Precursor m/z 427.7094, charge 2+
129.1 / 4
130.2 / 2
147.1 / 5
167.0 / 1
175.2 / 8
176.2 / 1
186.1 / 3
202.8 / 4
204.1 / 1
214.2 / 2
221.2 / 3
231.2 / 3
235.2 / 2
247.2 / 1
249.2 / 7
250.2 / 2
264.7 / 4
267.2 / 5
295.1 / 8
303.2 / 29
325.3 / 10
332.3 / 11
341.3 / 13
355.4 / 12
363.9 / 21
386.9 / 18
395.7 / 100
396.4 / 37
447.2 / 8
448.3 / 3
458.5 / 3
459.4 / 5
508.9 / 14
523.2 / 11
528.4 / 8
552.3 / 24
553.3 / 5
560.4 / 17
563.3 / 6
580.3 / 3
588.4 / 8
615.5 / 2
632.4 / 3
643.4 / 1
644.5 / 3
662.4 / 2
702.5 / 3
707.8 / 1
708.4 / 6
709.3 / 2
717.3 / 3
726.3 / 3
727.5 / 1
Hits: {"M[Oxidation]M[Oxidation]IDGKK": 0.90}
PTMs: oxidation on M1 and oxidation on M2 | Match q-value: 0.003 | Protein's organism: Bacillus subtilis | Order not fixed by the main ion series: none
Identified fragments: 147.1 = y1, 332.3 = y3, 447.2 = y4, 560.4 = y5, 295.1 = b2, 523.2 = b4, 580.3 = b5, 708.4 = b6, 129.1 = y1-18, 267.2 = a2, 552.3 = a5, 448.3 = y4 iso1, 709.3 = b6 iso1

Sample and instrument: Sample species: Bacillus subtilis subsp. subtilis str. 168. The study looks for new ribosome rescue factors in Bacillus subtilis and identifies YlmH as a ribosome-associated quality control factor. Proteomics of anti-FLAG pull-downs (YlmH-FLAG, other tagged proteins and an untagged control) confirmed that YlmH co-purifies with 50S ribosomal subunit proteins. Sample details: strain: 168; material: cells; medium: LB; extract: anti-FLAG affinity pull-down, in-gel tryptic digest. Cleavage enzyme: trypsin. Tandem mass spectra were obtained on Q Exactive Plus. Expect fragment mass errors of up to 0.5 m/z.